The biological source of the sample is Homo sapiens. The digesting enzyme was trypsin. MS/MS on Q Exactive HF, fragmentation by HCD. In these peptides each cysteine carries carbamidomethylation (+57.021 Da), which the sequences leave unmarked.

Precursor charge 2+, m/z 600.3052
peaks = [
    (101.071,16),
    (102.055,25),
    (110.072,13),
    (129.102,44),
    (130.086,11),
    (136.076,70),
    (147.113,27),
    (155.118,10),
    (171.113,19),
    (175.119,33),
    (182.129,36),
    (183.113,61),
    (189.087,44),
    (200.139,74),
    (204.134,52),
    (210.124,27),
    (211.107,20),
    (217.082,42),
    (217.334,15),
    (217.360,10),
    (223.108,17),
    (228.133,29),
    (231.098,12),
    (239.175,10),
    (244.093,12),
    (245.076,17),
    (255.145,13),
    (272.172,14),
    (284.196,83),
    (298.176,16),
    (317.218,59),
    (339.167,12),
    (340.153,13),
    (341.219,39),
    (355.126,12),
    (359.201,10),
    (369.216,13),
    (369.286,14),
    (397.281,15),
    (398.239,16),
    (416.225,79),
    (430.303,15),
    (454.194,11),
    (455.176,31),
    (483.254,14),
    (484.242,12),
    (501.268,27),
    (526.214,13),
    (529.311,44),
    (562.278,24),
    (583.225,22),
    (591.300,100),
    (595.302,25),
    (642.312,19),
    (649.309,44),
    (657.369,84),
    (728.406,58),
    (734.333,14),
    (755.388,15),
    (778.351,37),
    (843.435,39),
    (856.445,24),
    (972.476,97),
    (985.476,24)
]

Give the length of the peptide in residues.
Peptide length = 12 residues.

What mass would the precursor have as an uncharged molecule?
Take the m/z, subtract 1.00728, multiply what remains by 2, and you get 1198.596 Da.

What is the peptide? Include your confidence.
* QVEN(+0.98)AGAIGPSR | 98%

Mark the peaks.
y1 175.12
y3 359.20
y4 416.23
y5 529.31
y7 657.37
y8 728.41
y9 843.44
y10 972.48
b2 228.13
b2-H2O 210.12
b2-NH3 211.11
b3-H2O 339.17
b3-NH3 340.15
b4-H2O 454.19
b4-NH3 455.18
b5-NH3 526.21
a1 101.07
a2 200.14
precursor-H2O++ 591.30
internal IG 171.11
internal EN(+0.98)-CO 217.08
internal N(+0.98)AG 244.09
internal EN(+0.98) 245.08
Imm-E 102.06

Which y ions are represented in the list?
y1, y3, y4, y5, y7, y8, y9 and y10.

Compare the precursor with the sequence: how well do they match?
Compared with the calculated m/z (600.3044), the error amounts to +1.4 ppm.

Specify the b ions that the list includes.
b2.

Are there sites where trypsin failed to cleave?
No missed cleavages.